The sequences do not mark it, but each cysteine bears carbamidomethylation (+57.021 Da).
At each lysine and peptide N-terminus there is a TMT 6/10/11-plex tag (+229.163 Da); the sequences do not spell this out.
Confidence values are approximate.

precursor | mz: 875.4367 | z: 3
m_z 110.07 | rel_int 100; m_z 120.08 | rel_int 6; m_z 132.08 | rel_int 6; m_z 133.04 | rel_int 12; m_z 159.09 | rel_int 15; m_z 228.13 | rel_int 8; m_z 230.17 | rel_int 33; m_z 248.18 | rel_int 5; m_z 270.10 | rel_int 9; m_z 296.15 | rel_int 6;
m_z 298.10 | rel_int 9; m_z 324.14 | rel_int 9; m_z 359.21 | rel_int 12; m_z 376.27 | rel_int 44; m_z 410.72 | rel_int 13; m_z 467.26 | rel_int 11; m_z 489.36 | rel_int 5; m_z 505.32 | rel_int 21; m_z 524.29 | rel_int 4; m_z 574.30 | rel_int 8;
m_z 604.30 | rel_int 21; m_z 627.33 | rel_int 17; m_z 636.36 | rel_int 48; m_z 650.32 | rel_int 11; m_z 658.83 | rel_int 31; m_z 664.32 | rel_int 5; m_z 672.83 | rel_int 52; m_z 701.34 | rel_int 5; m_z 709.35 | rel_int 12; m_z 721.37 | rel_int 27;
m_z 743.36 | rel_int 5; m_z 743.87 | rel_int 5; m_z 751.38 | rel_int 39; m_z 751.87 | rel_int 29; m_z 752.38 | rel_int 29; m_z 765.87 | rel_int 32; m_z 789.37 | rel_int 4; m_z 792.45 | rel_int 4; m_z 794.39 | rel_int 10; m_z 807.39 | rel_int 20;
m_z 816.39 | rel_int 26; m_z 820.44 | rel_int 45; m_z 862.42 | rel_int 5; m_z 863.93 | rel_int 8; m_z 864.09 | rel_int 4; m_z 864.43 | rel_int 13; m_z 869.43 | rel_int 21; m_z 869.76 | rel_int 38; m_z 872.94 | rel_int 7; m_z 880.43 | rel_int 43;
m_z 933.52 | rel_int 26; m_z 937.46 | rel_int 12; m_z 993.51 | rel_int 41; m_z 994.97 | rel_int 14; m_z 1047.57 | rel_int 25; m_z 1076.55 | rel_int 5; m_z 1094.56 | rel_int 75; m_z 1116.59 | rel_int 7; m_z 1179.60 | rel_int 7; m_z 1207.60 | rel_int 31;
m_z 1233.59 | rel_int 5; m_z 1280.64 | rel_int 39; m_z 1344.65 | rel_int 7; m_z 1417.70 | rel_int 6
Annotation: immonium H = 110.07 | immonium F = 120.08 | immonium C(cam) = 133.04 | immonium W = 159.09 | int(LN) = 228.13 | intact tag = 230.17 | int(CH-CO) = 270.10 | int(HW-CO) = 296.15 | int(CH) = 298.10 | int(HW) = 324.14 | b1+ = 359.21 | y1+ = 376.27 | y2+ = 505.32 | b4+ = 574.30 | y3+ = 636.36 | b10-NH3++ = 664.32 | b10++ = 672.83 | y9++ = 709.35 | b5+ = 721.37 | y4+ = 751.38 | b11++ = 765.87 | y10++ = 789.37 | a6+ = 792.45 | b12-H2O++ = 807.39 | b12++ = 816.39 | b6+ = 820.44 | y5-H2O+ = 862.42 | b13-H2O++ = 863.93 | b13-H2O++ isotope = 864.43 | precursor-H2O+++ = 869.43 | precursor-NH3+++ = 869.76 | b13++ = 872.94 | y5+ = 880.43 | b7+ = 933.52 | b14++ = 937.46 | y6+ = 993.51 | b15++ = 994.97 | b8+ = 1047.57 | y7-H2O+ = 1076.55 | y7+ = 1094.56 | a9+ = 1179.60 | b9+ = 1207.60 | y8+ = 1280.64 | b10+ = 1344.65 | y9+ = 1417.70
Peptide matches:
- EGGTFVLNCHWTLEDMEK: almost certain
Modifications: only the fixed ones
Chemical formula: C110[13C]8H180N26[15N]2O35S2
Calculated mass: 2623.2816 Da
Precursor error: +2.5 ppm
Intensity explained: 82%
Protein's organism: Oceanidesulfovibrio marinus
Observed mass: 2623.288 Da
Order not fixed by the main ion series: G2-T4

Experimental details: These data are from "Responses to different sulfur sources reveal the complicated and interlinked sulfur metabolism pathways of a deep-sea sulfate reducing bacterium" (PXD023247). The sample was taken from Oceanidesulfovibrio marinus. The sample: run type: fraction series; strain: CS1; material: cells. The peptides come from proteins digested with trypsin. Instrument: Q Exactive Plus; fragmentation: HCD.